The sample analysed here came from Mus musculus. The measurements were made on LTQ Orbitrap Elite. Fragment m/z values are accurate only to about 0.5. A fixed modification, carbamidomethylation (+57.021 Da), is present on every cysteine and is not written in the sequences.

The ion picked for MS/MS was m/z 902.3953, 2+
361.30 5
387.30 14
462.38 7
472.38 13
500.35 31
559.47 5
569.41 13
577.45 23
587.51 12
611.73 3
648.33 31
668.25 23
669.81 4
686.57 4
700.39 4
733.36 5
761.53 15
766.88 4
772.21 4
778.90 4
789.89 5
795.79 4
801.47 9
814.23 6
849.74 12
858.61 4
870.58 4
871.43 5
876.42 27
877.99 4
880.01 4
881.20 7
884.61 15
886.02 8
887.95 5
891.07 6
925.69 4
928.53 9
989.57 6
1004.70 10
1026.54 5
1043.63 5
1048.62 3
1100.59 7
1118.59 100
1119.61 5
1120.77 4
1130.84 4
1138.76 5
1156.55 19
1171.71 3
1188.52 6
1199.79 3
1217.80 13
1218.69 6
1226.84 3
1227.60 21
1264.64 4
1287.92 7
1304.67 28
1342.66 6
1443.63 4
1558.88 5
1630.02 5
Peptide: [-17.0265]-CQDLSVNQDLADTDAR
Assignment confidence: 99%
Modifications: ammonia loss on the N-terminus | Calculated mass: 1802.7741 Da | Mass error: +1.1 ppm | Matched intensity: 72% | Source protein: Annexin A1 (Anxa1, P10107) | Precursor neutral mass: 1802.776 Da | Residues whose order the peaks leave open: C1-D3, A15-R16
Annotated peaks: 361.30 -> y3 | 387.30 -> b3 | 462.38 -> y4 | 472.38 -> a4 | 500.35 -> b4 | 569.41 -> b5-H2O | 577.45 -> y5 | 587.51 -> b5 | 648.33 -> y6 | 668.25 -> b6-H2O | 686.57 -> b6 | 761.53 -> y7 | 858.61 -> y8-H2O | 876.42 -> y8 | 928.53 -> b8 | 1004.70 -> y9 | 1026.54 -> b9-NH3 | 1043.63 -> b9 | 1100.59 -> y10-H2O | 1118.59 -> y10 | 1119.61 -> y10 isotope | 1138.76 -> b10-H2O | 1156.55 -> b10 | 1217.80 -> y11 | 1218.69 -> y11 isotope | 1227.60 -> b11 | 1304.67 -> y12 | 1342.66 -> b12 | 1443.63 -> b13 | 1558.88 -> b14